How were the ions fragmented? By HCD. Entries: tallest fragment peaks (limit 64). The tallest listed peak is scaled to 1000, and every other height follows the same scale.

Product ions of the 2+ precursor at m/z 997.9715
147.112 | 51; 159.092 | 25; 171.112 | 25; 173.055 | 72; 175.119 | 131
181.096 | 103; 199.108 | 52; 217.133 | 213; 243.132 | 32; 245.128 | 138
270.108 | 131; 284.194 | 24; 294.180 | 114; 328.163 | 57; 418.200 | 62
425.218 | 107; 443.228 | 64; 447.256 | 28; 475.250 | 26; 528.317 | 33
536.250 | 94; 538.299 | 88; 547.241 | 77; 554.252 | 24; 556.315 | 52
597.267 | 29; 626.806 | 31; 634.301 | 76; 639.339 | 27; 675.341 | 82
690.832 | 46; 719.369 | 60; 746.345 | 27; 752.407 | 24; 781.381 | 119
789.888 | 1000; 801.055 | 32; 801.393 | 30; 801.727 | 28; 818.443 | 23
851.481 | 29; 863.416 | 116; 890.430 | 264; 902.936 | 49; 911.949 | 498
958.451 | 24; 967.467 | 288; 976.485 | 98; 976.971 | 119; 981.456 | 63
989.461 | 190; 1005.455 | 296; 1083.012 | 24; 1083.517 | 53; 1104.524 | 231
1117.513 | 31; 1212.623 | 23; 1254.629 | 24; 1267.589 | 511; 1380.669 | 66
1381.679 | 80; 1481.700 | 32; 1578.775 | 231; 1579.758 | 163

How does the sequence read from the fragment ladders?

Precursor at m/z 997.9715 and 2+, hence neutral mass 1993.928 Da.

y ladder from the C-terminus, baseline water + proton = 19.018:
y1 175.119: +156.101 = R
y3 418.200: +243.081 = maybe D + Q, or E + N, or G + W; order not shown
y4 547.241: +129.041 = E
y5 675.341: +128.100 = K
y7 890.430: +215.089 = maybe N + T, or Q + S; order not shown
y8 1005.455: +115.025 = D
y9 1104.524: +99.069 = V
y10 1267.589: +163.065 = Y
y11 1380.669: +113.080 = L/I
y12 1481.700: +101.031 = T
Spacing between the final y ion and MH+: 513.24 = unidentified residues

Start at 1.007 (a proton) and follow the b series from the N-terminus:
b? 173.055: +172.048 = maybe D + G; order not shown
b? 270.108: +97.053 = P

Joining the ladders at b 270.108 and y 1481.700: 244.13 = maybe F + P, or L/I + M; order not shown

So far the sequence reads <gap 172.048>P<gap 244.13>TLYVD<gap 215.089>KE<gap 243.081>R, with masses in place of the unread parts. I and L are not distinguished.

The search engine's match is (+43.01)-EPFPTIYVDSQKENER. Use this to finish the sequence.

- (+43.01)-E: calculated 172.048, observed 172.048
- FP: calculated 244.121, observed 244.13
- SQ: calculated 215.091, observed 215.089
- NE: calculated 243.086, observed 243.081
The whole peptide comes to 1993.938 Da, against 1993.928 measured.

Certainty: firm
Identified fragments: 175.119 y1, 418.200 y3, 547.241 y4, 675.341 y5, 890.430 y7, 1005.455 y8, 1104.524 y9, 1267.589 y10, 634.301 y10 2+, 1380.669 y11, 690.832 y11 2+, 1481.700 y12, 1578.775 y13, 789.888 y13 2+, 863.416 y14 2+, 911.949 y15 2+, 173.055 b1, 270.108 b2, 781.381 y13-NH3 2+, 902.936 y15-H2O 2+, 597.267 b5-H2O, 989.461 precursor-NH3 2+, 171.112 internal-PT-CO, 181.096 internal-PT-H2O, 199.108 internal-PT, 217.133 internal-PF-CO, 245.128 internal-PF, 443.228 internal-PFPT, 475.250 internal-PTIY, 719.369 internal-PFPTIY, 1381.679 y11 isotope